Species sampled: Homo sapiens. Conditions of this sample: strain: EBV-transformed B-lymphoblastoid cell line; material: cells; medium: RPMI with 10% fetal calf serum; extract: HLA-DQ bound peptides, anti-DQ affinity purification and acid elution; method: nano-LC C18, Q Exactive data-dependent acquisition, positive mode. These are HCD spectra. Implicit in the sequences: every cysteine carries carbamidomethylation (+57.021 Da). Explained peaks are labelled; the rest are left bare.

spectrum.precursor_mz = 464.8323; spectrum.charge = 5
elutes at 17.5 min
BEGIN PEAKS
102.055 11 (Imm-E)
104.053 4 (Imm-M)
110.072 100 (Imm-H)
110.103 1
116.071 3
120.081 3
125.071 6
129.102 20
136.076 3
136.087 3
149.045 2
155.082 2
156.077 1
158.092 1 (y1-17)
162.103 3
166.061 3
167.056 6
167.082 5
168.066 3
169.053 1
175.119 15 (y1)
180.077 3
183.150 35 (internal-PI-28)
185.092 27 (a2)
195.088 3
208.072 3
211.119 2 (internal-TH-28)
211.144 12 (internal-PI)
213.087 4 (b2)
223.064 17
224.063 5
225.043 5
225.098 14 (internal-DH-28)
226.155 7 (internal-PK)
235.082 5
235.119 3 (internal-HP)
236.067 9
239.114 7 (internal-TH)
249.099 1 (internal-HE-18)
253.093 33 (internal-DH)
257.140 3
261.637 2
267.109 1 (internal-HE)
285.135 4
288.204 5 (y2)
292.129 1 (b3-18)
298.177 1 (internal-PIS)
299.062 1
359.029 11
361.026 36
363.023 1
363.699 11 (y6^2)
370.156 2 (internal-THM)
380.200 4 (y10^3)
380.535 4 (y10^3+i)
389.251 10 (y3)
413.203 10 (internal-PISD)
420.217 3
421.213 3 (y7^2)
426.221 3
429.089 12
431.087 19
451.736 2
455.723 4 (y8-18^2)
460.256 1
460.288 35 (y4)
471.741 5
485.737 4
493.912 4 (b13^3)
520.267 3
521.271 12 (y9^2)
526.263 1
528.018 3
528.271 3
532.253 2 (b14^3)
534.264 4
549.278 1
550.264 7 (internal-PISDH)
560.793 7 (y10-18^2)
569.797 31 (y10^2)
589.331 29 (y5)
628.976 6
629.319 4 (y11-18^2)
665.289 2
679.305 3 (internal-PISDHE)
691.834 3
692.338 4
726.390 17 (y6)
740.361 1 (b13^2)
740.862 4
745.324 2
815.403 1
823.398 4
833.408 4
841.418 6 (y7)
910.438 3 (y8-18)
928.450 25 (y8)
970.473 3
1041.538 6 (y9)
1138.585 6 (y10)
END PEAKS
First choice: DPPKTHMTHHPISDHEATLR
Match probability: 99%
Formula: C99H154N32O31S
Monoisotopic mass: 2319.1178 Da
Mass error: +3.1 ppm
Matched intensity: 66%
Backbone bonds with an ion: 11 of 19